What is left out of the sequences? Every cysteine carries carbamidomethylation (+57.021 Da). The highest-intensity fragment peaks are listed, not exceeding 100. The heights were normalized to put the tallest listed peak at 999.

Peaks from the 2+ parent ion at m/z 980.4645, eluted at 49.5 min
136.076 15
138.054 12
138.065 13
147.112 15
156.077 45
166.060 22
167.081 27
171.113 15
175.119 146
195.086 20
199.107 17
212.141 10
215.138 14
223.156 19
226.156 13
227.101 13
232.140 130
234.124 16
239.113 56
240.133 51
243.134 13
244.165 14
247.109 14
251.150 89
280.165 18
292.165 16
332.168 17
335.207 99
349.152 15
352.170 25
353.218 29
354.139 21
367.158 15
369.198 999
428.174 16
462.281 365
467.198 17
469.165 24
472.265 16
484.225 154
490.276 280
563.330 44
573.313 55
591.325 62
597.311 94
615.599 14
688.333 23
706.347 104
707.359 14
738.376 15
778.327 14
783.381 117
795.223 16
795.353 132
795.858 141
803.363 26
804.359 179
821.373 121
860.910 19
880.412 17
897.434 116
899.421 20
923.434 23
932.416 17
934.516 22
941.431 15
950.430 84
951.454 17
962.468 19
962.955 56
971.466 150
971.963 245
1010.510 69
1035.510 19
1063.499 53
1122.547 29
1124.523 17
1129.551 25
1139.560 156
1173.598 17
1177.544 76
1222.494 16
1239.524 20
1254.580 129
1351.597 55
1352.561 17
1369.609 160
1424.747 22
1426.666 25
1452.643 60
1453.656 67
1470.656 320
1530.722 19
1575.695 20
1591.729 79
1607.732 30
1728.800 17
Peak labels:
y1: 175.119
int. HG: 195.086
a2: 212.141
int. EL-CO: 215.138
int. LH-CO: 223.156
y2: 232.140
int. HT: 239.113
b2: 240.133
int. EL: 243.134
int. LH: 251.150
b3-H2O: 335.207
y3-NH3: 352.170
b3: 353.218
int. HTD: 354.139
y3: 369.198
a4: 462.281
y4-NH3: 467.198
int. HTDD: 469.165
b4-H2O: 472.265
y4: 484.225
b4: 490.276
a5: 563.330
b5-H2O: 573.313
b5: 591.325
y5: 597.311
b6-H2O: 688.333
b6: 706.347
y6: 783.381
y13-H2O++: 795.353
y13-NH3++: 795.858
b7-H2O: 803.363
y13++: 804.359
b7: 821.373
y14++: 860.910
y7-NH3: 880.412
y7: 897.434
b8-H2O: 932.416
b8: 950.430
prec-H2O++: 971.466
prec-NH3++: 971.963
y8: 1010.510
a9: 1035.510
b9: 1063.499
y9-NH3: 1122.547
y9: 1139.560
b10: 1177.544
y10: 1254.580
y11-H2O: 1351.597
y11-NH3: 1352.561
y11: 1369.609
y12-H2O: 1452.643
y12-NH3: 1453.656
y12: 1470.656
b13: 1591.729
y13: 1607.732
b14: 1728.800
Peptide matches:
1. (pyro)-QKLHTDDELNWLDHGR (high)
Mods: cyclisation to pyroglutamate on the N-terminus; Elemental formula: C85H126N26O28; Monoisotopic mass: 1958.9235 Da; Mass error: -4.6 ppm; Backbone bonds with an ion: 14 of 15; Precursor neutral mass: 1958.914 Da; Residues whose order the peaks leave open: Q1-K2

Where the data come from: Taxon: Homo sapiens. Sample conditions: clinical group: rheumatoid arthritis; material: CD14+ monocytes; treatment: tocilizumab; time: 4 months; method: LC-MS/MS Q Exactive. The digestion used trypsin. Fragmentation by HCD.